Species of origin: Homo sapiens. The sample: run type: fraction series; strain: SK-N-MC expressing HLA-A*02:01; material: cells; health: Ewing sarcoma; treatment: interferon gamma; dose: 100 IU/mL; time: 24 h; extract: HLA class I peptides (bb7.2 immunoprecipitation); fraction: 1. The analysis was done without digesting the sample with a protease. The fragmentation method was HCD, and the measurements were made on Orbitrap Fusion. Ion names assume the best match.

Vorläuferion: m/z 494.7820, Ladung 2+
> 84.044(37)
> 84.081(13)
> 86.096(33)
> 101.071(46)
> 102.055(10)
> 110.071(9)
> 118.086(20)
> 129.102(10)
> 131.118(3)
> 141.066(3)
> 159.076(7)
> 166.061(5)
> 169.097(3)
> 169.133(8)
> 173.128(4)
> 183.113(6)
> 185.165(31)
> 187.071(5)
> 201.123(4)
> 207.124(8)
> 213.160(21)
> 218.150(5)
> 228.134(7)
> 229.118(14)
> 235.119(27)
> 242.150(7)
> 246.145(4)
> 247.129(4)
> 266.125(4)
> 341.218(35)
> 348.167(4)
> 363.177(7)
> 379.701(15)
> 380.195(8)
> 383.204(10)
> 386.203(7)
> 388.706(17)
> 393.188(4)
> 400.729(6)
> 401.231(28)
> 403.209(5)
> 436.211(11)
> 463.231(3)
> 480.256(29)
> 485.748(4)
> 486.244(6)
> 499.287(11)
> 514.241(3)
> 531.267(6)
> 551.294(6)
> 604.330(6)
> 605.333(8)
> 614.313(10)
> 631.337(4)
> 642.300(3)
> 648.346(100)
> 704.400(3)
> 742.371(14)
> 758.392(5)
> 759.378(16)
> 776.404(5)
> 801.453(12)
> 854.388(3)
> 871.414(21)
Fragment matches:
84.044 → imm. Q-NH3
86.096 → imm. L/I
101.071 → imm. Q
110.071 → imm. H
118.086 → y1
169.097 → internal PA
185.165 → a2
207.124 → internal PH-CO
213.160 → b2
228.134 → y2-H2O
229.118 → y2-NH3
235.119 → internal PH
242.150 → internal LQ
246.145 → y2
266.125 → internal HQ
341.218 → b3
363.177 → internal PHQ
380.195 → y7-NH3 2+
383.204 → y3
388.706 → y7 2+
403.209 → internal PAPH
463.231 → y4-NH3
480.256 → y4
531.267 → internal PAPHQ
551.294 → y5
648.346 → y6
759.378 → y7-NH3
776.404 → y7
Rank 1: VLQPAPHQV - 0.99
Molecular formula: C45H73N13O12; Matched intensity: 65%; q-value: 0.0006; Protein match: Nuclear receptor corepressor 1 (NCOR1, O75376); Location: 1006-1014; Taxon: Homo sapiens